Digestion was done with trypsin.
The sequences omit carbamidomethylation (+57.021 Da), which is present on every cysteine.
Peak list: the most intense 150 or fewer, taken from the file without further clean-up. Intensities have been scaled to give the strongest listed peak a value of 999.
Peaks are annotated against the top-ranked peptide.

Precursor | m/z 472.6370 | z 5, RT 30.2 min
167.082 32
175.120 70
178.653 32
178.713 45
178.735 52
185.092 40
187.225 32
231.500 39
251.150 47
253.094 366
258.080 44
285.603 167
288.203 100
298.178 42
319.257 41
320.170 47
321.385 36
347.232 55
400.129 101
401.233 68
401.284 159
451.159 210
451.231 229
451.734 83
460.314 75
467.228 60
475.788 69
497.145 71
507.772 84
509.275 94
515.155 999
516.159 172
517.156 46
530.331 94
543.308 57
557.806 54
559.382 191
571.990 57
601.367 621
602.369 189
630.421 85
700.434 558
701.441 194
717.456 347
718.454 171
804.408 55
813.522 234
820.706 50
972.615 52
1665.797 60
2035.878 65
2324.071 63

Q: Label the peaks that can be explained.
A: y1 at 175.12, y2 at 288.20, y3 at 401.28, y4 at 530.33, y5 at 601.37, y6 at 700.43, y7 at 813.52, y8^2+ at 475.79, y15^3+ at 571.99, b2 at 253.09, b3 at 400.13, b4 at 515.16, b4^2+ at 258.08, b4-CH4SO at 451.16, b4-H2O at 497.15, internal PS-H2O at 167.08, internal PS at 185.09, internal LH at 251.15, internal PSL at 298.18, internal HSLE at 467.23, b4 isotope at 516.16, y5 isotope at 602.37, y6 isotope at 701.44

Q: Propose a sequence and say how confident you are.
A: DHM(ox)DMPSLHSLEHLVAEIIR (99%)

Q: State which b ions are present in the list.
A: b2, b3 and b4.

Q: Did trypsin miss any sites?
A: None.

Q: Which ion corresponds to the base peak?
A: m/z 515.155 is labelled b4, which refers to the first 4 residues (DHMD), charge 1+.